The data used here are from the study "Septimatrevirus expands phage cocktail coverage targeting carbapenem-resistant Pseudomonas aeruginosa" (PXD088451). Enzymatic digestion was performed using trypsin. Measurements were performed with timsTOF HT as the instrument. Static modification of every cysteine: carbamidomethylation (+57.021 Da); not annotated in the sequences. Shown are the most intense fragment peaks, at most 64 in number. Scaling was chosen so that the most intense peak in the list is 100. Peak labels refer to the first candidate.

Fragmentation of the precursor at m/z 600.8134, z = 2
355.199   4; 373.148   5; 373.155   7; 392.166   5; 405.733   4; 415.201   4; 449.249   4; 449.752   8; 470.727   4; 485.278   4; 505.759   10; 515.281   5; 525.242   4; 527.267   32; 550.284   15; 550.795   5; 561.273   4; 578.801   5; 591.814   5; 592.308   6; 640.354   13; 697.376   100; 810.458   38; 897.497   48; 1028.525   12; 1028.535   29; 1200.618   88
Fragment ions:
* 527.267 = y4
* 640.354 = y5
* 697.376 = y6
* 810.458 = y7
* 405.733 = y7 2+
* 897.497 = y8
* 449.249 = y8 2+
* 1028.535 = y9
* 550.284 = y10 2+
* 561.273 = b6
* 505.759 = y9-H2O 2+
* 373.155 = b4-H2O
* 591.814 = precursor-H2O 2+
* 1200.618 = precursor
Leading candidate: TAMSLGLSHQR
Estimated confidence: near certain
Precursor mass error: +3.5 ppm
Share of listed intensity explained: 85%
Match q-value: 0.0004
Stretches of unproven order: S8-R11